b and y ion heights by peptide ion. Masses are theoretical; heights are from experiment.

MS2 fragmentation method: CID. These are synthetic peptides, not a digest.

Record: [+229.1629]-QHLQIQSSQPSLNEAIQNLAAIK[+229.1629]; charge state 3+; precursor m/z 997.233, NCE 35
mass=358.229, height=30 (b1)
mass=368.719, height=45 (b4²⁺)
mass=372.763, height=30 (y5²⁺)
mass=376.276, height=757 (y1)
mass=425.261, height=45 (b5²⁺)
mass=429.784, height=45 (y6²⁺)
mass=489.360, height=530 (y2)
mass=493.813, height=15 (y7²⁺)
mass=495.288, height=76 (b2)
mass=532.806, height=30 (b7²⁺)
mass=550.355, height=30 (y8²⁺)
mass=560.397, height=530 (y3)
mass=576.322, height=61 (b8²⁺)
mass=585.874, height=76 (y9²⁺)
mass=608.372, height=106 (b3)
mass=631.434, height=999 (y4)
mass=640.351, height=318 (b9²⁺)
mass=650.395, height=45 (y10²⁺)
mass=688.878, height=61 (b10²⁺)
mass=707.417, height=61 (y11²⁺)
mass=732.394, height=61 (b11²⁺)
mass=736.430, height=166 (b4)
mass=744.518, height=348 (y5)
mass=763.959, height=45 (y12²⁺)
mass=788.936, height=166 (b12²⁺)
mass=807.475, height=91 (y13²⁺)
mass=845.957, height=333 (b13²⁺)
mass=849.514, height=318 (b5)
mass=856.001, height=893 (y14²⁺)
mass=858.561, height=590 (y6)
mass=910.479, height=439 (b14²⁺)
mass=920.031, height=182 (y15²⁺)
mass=945.997, height=454 (b15²⁺)
mass=963.547, height=227 (y16²⁺)
mass=977.573, height=318 (b6)
mass=986.620, height=424 (y7)
mass=1002.539, height=151 (b16²⁺)
mass=1007.063, height=61 (y17²⁺)
mass=1064.605, height=136 (b7)
mass=1071.092, height=121 (y18²⁺)
mass=1099.704, height=424 (y8)
mass=1127.634, height=106 (y19²⁺)
mass=1151.637, height=151 (b8)
mass=1170.741, height=333 (y9)
mass=1180.132, height=939 (b19²⁺)
mass=1191.663, height=121 (y20²⁺)
mass=1215.651, height=757 (b20²⁺)
mass=1248.205, height=61 (y21²⁺)
mass=1279.696, height=878 (b9)
mass=1299.783, height=197 (y10)
mass=1307.711, height=954 (b22²⁺)
mass=1316.735, height=45 (y22²⁺)
mass=1376.748, height=45 (b10)
mass=1413.826, height=212 (y11)
mass=1463.780, height=61 (b11)
mass=1526.910, height=45 (y12)
mass=1576.865, height=61 (b12)
mass=1613.942, height=15 (y13)
mass=1690.907, height=45 (b13)
mass=1710.995, height=257 (y14)
mass=1819.950, height=61 (b14)
mass=1839.054, height=91 (y15)
mass=1890.987, height=15 (b15)

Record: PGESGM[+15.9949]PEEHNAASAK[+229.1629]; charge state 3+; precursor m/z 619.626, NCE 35
mass=267.676, height=21 (y3²⁺)
mass=284.124, height=96 (b3)
mass=371.156, height=53 (b4)
mass=376.276, height=244 (y1)
mass=395.735, height=21 (y6²⁺)
mass=428.178, height=21 (b5)
mass=447.313, height=340 (y2)
mass=464.264, height=106 (y7²⁺)
mass=528.785, height=138 (y8²⁺)
mass=534.345, height=999 (y3)
mass=575.213, height=223 (b6)
mass=591.230, height=765 (b11²⁺)
mass=605.382, height=691 (y4)
mass=626.749, height=128 (b12²⁺)
mass=641.833, height=468 (y10²⁺)
mass=662.267, height=414 (b13²⁺)
mass=672.266, height=32 (b7)
mass=676.419, height=361 (y5)
mass=705.783, height=159 (b14²⁺)
mass=715.351, height=106 (y11²⁺)
mass=741.302, height=64 (b15²⁺)
mass=743.862, height=159 (y12²⁺)
mass=787.378, height=298 (y13²⁺)
mass=790.462, height=149 (y6)
mass=801.308, height=128 (b8)
mass=851.899, height=85 (y14²⁺)
mass=880.410, height=117 (y15²⁺)
mass=927.521, height=11 (y7)
mass=930.351, height=64 (b9)
mass=1067.410, height=53 (b10)

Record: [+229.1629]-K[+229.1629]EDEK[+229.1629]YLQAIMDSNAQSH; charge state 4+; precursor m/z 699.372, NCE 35
mass=243.109, height=70 (y2)
mass=294.218, height=10 (b1²⁺)
mass=358.739, height=40 (b2²⁺)
mass=371.167, height=20 (y3)
mass=416.252, height=240 (b3²⁺)
mass=439.938, height=30 (b5³⁺)
mass=442.204, height=20 (y4)
mass=445.177, height=20 (y8²⁺)
mass=480.774, height=30 (b4²⁺)
mass=494.292, height=80 (b6³⁺)
mass=531.987, height=120 (b7³⁺)
mass=556.247, height=30 (y5)
mass=574.673, height=599 (b8³⁺)
mass=587.428, height=20 (b1)
mass=598.352, height=999 (b9³⁺)
mass=601.267, height=10 (y11²⁺)
mass=612.315, height=20 (y14³⁺)
mass=636.047, height=859 (b10³⁺)
mass=643.279, height=180 (y6)
mass=655.330, height=30 (y15³⁺)
mass=659.403, height=110 (b5²⁺)
mass=679.727, height=310 (b11³⁺)
mass=716.471, height=20 (b2)
mass=718.069, height=919 (b12³⁺)
mass=736.686, height=20 (y17³⁺)
mass=740.934, height=90 (b6²⁺)
mass=747.080, height=200 (b13³⁺)
mass=758.306, height=130 (y7)
mass=785.094, height=669 (b14³⁺)
mass=797.476, height=140 (b7²⁺)
mass=808.773, height=859 (b15³⁺)
mass=831.498, height=50 (b3)
mass=851.459, height=579 (b16³⁺)
mass=861.506, height=190 (b8²⁺)
mass=880.470, height=290 (b17³⁺)
mass=889.347, height=190 (y8)
mass=897.024, height=170 (b9²⁺)
mass=917.970, height=20 (y14²⁺)
mass=953.566, height=250 (b10²⁺)
mass=982.491, height=90 (y15²⁺)
mass=1002.431, height=60 (y9)
mass=1019.087, height=70 (b11²⁺)
mass=1040.004, height=10 (y16²⁺)
mass=1073.468, height=40 (y10)
mass=1076.600, height=90 (b12²⁺)
mass=1120.116, height=40 (b13²⁺)
mass=1177.137, height=30 (b14²⁺)
mass=1201.527, height=20 (y11)
mass=1212.656, height=80 (b15²⁺)